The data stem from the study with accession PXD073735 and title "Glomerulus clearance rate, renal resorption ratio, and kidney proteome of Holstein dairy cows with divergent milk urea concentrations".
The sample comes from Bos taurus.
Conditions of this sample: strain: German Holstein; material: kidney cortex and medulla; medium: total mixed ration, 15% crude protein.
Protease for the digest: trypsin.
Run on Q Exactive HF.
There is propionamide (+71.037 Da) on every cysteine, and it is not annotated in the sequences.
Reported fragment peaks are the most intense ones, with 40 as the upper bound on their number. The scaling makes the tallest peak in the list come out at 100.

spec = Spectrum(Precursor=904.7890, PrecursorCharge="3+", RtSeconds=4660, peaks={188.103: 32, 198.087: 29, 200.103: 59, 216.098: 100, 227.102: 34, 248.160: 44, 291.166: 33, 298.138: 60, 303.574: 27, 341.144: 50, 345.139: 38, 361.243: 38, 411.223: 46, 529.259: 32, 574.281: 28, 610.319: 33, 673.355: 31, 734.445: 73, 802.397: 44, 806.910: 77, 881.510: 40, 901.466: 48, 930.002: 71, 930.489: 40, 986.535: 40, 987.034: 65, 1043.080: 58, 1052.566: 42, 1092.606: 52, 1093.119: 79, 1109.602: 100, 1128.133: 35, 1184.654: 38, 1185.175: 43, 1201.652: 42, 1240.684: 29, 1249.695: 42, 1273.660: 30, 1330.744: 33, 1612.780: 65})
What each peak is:
- 200.103: b2
- 248.160: y2
- 298.138: PAE internal
- 341.144: PEN internal
- 361.243: y3
- 411.223: PAEL internal
- 610.319: b6
- 673.355: PAELYV internal
- 734.445: y6
- 806.910: y14++
- 881.510: y7
- 1052.566: y9
- 1109.602: y10
- 1612.780: y14
Rank 1: AQPAELYVEVPENYGGNFPLYLTK
Confidence: probable
Alternative assignments: nothing close
Monoisotopic mass: 2711.3483 Da
Share of listed intensity explained: 40%
Bond coverage: 9 of 23
From protein: Cadherin-16 (CDH16, Q5E9G7)
Protein positions: 20-43
Taxon: Bos taurus
Stretches of unproven order: A1-Q2, P3-L6, Y7-V10, P11-Y14, G16-N17, P19-Y21, T23-K24